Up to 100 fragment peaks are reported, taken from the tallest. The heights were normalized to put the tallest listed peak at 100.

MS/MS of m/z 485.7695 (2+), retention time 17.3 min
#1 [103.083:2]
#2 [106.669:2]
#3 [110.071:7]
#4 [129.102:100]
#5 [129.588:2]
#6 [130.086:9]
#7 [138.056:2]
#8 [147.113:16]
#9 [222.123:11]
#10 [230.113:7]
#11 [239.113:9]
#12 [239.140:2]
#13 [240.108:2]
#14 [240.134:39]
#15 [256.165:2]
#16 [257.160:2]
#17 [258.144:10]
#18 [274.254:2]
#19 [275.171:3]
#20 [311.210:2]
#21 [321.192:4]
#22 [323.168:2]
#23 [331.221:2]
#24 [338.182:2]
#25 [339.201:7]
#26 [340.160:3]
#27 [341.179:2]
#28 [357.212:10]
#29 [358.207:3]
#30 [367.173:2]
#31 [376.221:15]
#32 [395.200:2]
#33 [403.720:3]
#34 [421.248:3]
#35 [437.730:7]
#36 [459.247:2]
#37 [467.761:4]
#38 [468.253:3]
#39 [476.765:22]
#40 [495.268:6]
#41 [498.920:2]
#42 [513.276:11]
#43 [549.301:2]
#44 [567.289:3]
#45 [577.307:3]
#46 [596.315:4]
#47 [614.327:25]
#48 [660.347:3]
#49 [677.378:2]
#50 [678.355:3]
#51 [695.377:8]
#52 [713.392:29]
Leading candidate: EKVTHTQK
Confidence: very strong
Modifications: none; Calculated mass: 969.5243 Da; Precursor error: +0.1 ppm; Share of listed intensity explained: 84%; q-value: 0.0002; Species: Homo sapiens; Residues the ladder does not order: none
Marked peaks: {"110.071": "immonium H", "129.102": "y1-H2O", "130.086": "y1-NH3", "147.113": "y1", "230.113": "int. TQ", "239.113": "int. TH", "240.134": "b2-H2O", "257.160": "y2-H2O", "258.144": "b2", "275.171": "y2", "338.182": "int. VTH", "339.201": "b3-H2O", "340.160": "int. THT", "357.212": "b3", "358.207": "y3-H2O", "367.173": "int. HTQ", "376.221": "y3", "421.248": "y7(2+)", "476.765": "parent-H2O(2+)", "495.268": "y4-H2O", "513.276": "y4", "577.307": "b5-H2O", "596.315": "y5-H2O", "614.327": "y5", "678.355": "b6-H2O", "695.377": "y6-H2O", "713.392": "y6"}

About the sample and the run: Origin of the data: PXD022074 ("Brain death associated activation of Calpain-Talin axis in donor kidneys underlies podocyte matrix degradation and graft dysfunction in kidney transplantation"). Taxon: Homo sapiens. Experimental condition: run type: fraction series; material: kidney cortex biopsy, pooled; fraction: gel slice 05. Protein cleavage by trypsin. Spectrometer: Q Exactive HF.